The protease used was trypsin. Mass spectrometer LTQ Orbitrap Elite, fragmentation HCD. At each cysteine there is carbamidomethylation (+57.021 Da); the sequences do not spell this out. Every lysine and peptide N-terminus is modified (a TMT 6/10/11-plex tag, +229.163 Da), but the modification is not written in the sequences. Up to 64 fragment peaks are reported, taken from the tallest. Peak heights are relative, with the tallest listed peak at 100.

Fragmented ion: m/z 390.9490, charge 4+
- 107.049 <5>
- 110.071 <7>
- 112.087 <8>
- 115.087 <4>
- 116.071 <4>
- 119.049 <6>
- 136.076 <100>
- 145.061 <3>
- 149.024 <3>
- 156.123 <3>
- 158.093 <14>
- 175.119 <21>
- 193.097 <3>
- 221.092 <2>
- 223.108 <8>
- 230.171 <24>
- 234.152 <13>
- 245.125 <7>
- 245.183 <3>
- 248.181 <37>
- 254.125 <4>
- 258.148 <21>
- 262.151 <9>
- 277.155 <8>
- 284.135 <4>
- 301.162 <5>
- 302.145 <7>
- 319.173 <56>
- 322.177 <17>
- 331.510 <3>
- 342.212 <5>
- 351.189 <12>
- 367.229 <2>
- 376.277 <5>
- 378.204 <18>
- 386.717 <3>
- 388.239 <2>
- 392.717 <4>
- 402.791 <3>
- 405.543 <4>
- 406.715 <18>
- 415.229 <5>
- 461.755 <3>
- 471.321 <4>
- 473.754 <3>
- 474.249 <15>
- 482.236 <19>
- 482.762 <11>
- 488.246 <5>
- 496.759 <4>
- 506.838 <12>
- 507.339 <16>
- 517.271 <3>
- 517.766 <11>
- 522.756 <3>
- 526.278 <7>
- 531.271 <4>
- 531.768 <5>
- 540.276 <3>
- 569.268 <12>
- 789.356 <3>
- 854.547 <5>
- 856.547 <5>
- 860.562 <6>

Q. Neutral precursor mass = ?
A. From (m/z − 1.00728) × 4 we get 1559.767 Da.

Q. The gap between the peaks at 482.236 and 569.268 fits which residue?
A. The residue matching the gap of 87.032 is serine (S), residue mass 87.032.

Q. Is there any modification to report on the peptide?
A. No, nothing to report.

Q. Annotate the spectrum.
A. {"112.087": "immonium R-NH3", "136.076": "immonium Y", "145.061": "int(GS)", "158.093": "y1-NH3", "175.119": "y1", "193.097": "int(GY-CO)", "221.092": "int(GY)", "230.171": "tag ion", "245.125": "y2-NH3", "258.148": "b4³⁺", "262.151": "y2", "277.155": "b5³⁺", "301.162": "y3-H2O", "302.145": "y3-NH3", "319.173": "y3", "331.510": "b6³⁺", "378.204": "b4-NH3²⁺", "386.717": "b4²⁺", "406.715": "b5-NH3²⁺", "415.229": "b5²⁺", "482.236": "y4", "488.246": "b6-NH3²⁺", "496.759": "b6²⁺", "531.271": "b7-H2O²⁺", "531.768": "b7-NH3²⁺", "540.276": "b7²⁺", "569.268": "y5", "789.356": "y7"}

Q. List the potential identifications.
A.
  RDRDGYSYGSR, 99%